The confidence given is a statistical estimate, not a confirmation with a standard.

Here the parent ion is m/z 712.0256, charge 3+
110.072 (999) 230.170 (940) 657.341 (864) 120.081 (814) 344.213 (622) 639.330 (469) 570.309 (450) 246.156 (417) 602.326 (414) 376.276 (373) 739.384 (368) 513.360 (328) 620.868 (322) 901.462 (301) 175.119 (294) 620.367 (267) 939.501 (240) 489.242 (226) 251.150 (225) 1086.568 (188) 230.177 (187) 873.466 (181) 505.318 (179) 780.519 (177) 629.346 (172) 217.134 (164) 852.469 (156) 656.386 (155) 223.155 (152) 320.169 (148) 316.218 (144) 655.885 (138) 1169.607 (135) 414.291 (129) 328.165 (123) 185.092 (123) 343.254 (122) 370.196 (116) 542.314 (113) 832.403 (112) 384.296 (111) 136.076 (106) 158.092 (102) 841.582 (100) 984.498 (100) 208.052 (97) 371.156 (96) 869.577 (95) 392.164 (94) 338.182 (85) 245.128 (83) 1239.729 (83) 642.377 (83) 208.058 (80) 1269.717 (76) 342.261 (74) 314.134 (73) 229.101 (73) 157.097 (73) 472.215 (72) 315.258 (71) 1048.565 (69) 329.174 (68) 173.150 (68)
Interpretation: (tmt)-NPESPFM(ox)FSLHLNEAR [high, 99%]
Molecular formula: C92[13C]4H145N24[15N]O28S
Error: +1.6 ppm
Share of listed intensity explained: 71%
From protein: Kinetochore protein Spc25 (SPC25, Q9HBM1)
Organism: Homo sapiens
Order taken from the database: P2-E3, P5-F6, N13-E14
Assignments:
ion	m/z
immonium H	110.072
cleaved tag	230.170
b4+	657.341
immonium F	120.081
b1+	344.213
b4-H2O+	639.330
b3+	570.309
y2+	246.156
y5+	602.326
y6+	739.384
b6+	901.462
y1+	175.119
y8+	939.501
y4+	489.242
internal-LH	251.150
y9+	1086.568
a6+	873.466
a4+	629.346
internal-PF-CO	217.134
y7+	852.469
internal-LH-CO	223.155
a1+	316.218
y10-CH4SO+	1169.607
internal-SP	185.092
y6++	370.196
a3+	542.314
y1-NH3+	158.092
b7-CH4SO+	984.498
internal-PFM(ox)	392.164
internal-SLH	338.182
internal-PF	245.128
internal-PES	314.134
internal-SP-CO	157.097
y4-NH3+	472.215

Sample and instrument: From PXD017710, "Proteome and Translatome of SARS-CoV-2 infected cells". Sample source (organism): Homo sapiens. Conditions of this sample: run type: fraction series; material: cells; fraction: 7. Peptides were produced with trypsin as the protease. Acquired on Q Exactive HF with HCD.